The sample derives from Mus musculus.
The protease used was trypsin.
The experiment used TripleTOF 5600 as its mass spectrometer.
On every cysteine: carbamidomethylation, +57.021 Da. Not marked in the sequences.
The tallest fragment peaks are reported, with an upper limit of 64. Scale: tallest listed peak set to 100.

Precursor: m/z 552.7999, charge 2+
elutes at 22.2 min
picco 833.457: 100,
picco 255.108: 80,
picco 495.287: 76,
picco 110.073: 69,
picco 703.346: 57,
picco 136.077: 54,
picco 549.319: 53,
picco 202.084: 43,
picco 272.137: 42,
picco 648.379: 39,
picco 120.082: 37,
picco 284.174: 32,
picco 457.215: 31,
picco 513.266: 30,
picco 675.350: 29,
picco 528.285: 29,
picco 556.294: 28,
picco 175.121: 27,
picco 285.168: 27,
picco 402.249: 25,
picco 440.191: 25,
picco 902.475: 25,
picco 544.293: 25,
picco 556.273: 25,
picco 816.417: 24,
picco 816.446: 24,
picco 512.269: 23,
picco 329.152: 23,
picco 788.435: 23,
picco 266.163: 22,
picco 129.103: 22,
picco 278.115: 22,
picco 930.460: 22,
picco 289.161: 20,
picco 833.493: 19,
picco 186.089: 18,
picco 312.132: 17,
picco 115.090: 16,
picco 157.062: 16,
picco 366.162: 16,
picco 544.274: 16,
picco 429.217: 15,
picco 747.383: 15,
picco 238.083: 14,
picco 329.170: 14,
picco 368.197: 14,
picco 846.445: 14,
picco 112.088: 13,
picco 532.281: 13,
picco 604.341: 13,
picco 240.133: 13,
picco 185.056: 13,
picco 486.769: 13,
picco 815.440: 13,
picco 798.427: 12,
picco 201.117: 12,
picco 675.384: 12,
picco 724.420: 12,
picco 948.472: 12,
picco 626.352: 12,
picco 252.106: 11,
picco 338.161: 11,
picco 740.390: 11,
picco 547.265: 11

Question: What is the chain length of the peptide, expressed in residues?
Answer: The peptide is 9 residues long.

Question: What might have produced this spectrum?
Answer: {"DRGQVFLNR": 0.99}

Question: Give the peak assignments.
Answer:
833.457 → y7
255.108 → b2-NH3
495.287 → y8 2+
703.346 → b6
549.319 → y4
272.137 → b2
648.379 → y5
120.082 → immonium F
457.215 → b4
556.294 → b5
175.121 → y1
402.249 → y3
440.191 → b4-NH3
544.293 → p-NH3 2+
816.446 → b7
329.152 → b3
289.161 → y2
186.089 → internal GQ
312.132 → b3-NH3
112.088 → immonium R-NH3
532.281 → y4-NH3
486.769 → y8-NH3 2+
798.427 → b7-H2O

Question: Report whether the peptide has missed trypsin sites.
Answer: 1 skipped, after R2.

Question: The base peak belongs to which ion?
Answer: Peak at m/z 833.457, assigned y7: the last 7 residues (GQVFLNR), charge 1+.